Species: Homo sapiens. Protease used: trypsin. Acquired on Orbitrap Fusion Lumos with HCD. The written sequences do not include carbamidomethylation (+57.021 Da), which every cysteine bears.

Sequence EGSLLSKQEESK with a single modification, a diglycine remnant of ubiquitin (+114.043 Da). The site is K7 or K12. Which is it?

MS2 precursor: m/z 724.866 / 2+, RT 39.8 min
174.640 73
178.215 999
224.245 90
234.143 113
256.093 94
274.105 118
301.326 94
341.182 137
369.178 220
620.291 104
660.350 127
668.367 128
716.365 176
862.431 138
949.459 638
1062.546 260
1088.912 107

The site turns out to be K7: EGSLLSK(gg)QEESK. With the modification on K7 there is a fit to y2 at 234.143 and y5 at 620.291; with it on K12 there is not.

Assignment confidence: confident
Fragment annotation:
949.459  y7
1062.546  y8
369.178  b4-H2O
716.365  precursor-NH3++
862.431  y6
660.350  y11++
274.105  b3
234.143  y2
620.291  y5
256.093  b3-H2O